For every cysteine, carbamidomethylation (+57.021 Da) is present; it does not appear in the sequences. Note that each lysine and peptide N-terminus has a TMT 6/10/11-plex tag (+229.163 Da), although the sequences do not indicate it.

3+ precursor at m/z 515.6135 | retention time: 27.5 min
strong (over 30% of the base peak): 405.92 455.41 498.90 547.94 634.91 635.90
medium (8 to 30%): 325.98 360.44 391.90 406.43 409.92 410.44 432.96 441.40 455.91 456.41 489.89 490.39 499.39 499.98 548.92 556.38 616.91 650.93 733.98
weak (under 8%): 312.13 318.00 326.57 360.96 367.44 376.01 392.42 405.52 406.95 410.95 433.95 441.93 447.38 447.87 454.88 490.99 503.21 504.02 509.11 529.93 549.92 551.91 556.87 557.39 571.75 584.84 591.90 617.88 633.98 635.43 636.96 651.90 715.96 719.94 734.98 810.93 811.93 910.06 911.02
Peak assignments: {"y1 +K": 376.01, "y2 +G": 432.96, "y3 +N(+0.98)": 547.94, "y4 +S": 634.91, "y5 +V": 733.98, "y5++": 367.44, "b3 +HGQ": 551.91, "b4 +V": 650.93, "b4++": 325.98, "b5 +C": 810.93, "b5++": 405.92, "b6 +V": 910.06, "b6++": 455.41, "b7++ +S": 498.90, "b8++ +N(+0.98)": 556.38, "y4-H2O": 616.91, "b7-H2O++": 489.89, "y2 isotope": 433.95, "y3 isotope": 548.92, "y4-H2O isotope": 617.88, "b4 isotope": 651.90, "y5 isotope": 734.98, "b5 isotope": 811.93, "b6 isotope": 911.02}
Best candidate: HGQVCVSN(+0.98)GK (confidence 98%)
Modified residues: deamidation on N8 | Molecular formula: C59[13C]8H111N17[15N]2O20S | Calculated monoisotopic mass: 1543.8183 Da | Bonds covered: 7 of 9 | Source protein: Chordin-like protein 1 (CHRDL1, Q9BU40) | Residues: 256-265 | Protein's organism: Homo sapiens | Observed mass: 1543.819 Da

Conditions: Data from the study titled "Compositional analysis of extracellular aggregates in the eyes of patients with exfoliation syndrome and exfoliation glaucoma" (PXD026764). Organism of origin: Homo sapiens. Capsules decellularized, lysed in SDS, S-trap trypsin digestion, TMT 11-plex labeling, pH 9 reversed-phase step elution by ACN percentage, then low-pH C18 nanoLC on Orbitrap Fusion with MS3 reporter detection. Sample conditions: material: lens capsule; fraction: 17% acetonitrile elution step. Proteins were digested with trypsin. Instrument: Orbitrap Fusion (fragmentation by CID). MS2 resolution: low (0.5 m/z tolerance).